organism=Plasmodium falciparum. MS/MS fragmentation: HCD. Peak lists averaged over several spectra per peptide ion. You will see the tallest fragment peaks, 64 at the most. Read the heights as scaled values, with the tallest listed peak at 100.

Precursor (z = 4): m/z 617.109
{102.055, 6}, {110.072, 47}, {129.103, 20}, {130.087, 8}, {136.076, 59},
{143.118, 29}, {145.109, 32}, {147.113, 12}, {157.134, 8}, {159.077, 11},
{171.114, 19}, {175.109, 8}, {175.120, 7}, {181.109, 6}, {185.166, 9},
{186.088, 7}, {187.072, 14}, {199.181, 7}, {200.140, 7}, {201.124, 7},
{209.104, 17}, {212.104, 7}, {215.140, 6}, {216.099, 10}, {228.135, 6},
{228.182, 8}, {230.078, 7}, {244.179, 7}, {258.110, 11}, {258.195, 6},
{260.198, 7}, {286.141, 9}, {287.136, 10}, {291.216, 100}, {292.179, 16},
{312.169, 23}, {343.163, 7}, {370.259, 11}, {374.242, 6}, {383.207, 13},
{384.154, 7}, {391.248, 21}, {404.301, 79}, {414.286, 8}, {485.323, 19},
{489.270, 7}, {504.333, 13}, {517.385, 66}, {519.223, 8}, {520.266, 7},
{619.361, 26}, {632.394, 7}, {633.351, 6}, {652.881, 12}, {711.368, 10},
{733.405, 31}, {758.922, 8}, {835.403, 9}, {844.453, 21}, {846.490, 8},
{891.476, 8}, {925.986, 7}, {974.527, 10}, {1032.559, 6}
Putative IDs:
1) (itraq4)-FVIDNLADK(itraq4)PNGNYVILK(itraq4) (99%)
Calculated mass: 2464.4055 Da | Order not shown by the fragments: A7-D8, P10-V15
Assignments: 136.076 immonium Y; 145.109 whole tag; 159.077 internal AD-CO; 187.072 internal AD; 200.140 internal NL-CO; 212.104 internal PN; 228.135 internal NL; 230.078 internal DN; 291.216 y1; 292.179 b1; 343.163 internal IDN; 370.259 internal K(itraq4)P; 391.248 b2; 404.301 y2; 504.333 b3; 517.385 y3; 619.361 b4; 652.881 b9^2; 733.405 b5; 846.490 b6; 1032.559 b8